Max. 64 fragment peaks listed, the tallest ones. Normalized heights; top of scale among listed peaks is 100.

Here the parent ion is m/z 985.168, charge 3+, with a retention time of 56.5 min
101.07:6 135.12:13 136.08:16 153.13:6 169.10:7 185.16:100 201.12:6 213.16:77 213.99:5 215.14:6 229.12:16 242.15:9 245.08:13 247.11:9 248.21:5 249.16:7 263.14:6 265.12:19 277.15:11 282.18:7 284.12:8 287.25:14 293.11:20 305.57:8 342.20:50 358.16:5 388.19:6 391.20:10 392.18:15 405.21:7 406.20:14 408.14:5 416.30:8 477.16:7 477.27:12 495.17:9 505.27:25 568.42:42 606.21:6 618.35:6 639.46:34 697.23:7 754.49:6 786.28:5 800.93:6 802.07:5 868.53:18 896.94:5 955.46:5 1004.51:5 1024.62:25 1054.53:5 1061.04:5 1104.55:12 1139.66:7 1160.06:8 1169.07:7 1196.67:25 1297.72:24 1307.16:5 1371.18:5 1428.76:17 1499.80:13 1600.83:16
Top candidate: IVEYLQSYDEITAMTGDGVNDAPALK[Label:13C(6)]K[Label:13C(6)]
Match confidence: 0.99
Modifications: a heavy SILAC label on K26 and a heavy SILAC label on K27; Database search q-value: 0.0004; Source protein: Sarcoplasmic/endoplasmic reticulum calcium ATPase 1 (Atp2a1, Q8R429); Residues: 687-713; Organism: Mus musculus; Observed mass: 2952.482 Da; Order not fixed by the main ion series: I1-V2, Y8-I11, G18-V19, P23-L25
Assignments:
mz,ion
101.07,Imm-Q
135.12,y(1)-H2O
136.08,Imm-Y
153.13,y(1)
169.10,int(AP)
185.16,a(2)
201.12,int(VE-CO)
213.16,b(2)
215.14,int(IT)
229.12,int(VE)
242.15,int(LQ)
245.08,int(DE)
248.21,int(LK[Label:13C(6)])
249.16,int(YL-CO)
265.12,int(EY-CO)
277.15,int(YL)
282.18,int(PAL)
284.12,int(DAP)
287.25,y(2)
293.11,int(EY)
342.20,b(3)
358.16,int(DEI)
388.19,int(EYL-H2O)
405.21,int(YLQ)
406.20,int(EYL)
408.14,int(YDE)
416.30,int(PALK[Label:13C(6)])
477.27,a(4)
495.17,int(SYDE)
505.27,b(4)
568.42,y(5)
618.35,b(5)
639.46,y(6)
754.49,y(7)
800.93,y(16)^2+
868.53,y(8)
1024.62,y(10)
1061.04,y(20)^2+
1104.55,y(21)^2+
1139.66,y(11)
1160.06,y(22)-NH3^2+
1196.67,y(12)
1297.72,y(13)
1371.18,y(25)^2+
1428.76,y(14)
1499.80,y(15)
1600.83,y(16)

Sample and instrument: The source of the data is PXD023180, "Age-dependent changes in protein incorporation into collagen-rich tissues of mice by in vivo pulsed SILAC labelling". The material is from Mus musculus. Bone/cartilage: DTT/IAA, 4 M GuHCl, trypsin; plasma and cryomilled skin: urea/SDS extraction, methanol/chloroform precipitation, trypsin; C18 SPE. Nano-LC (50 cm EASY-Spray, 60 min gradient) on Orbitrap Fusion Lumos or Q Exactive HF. The sample: treatment: pulsed SILAC heavy lysine diet. The peptides come from proteins digested with trypsin. The experiment used HCD for fragmentation.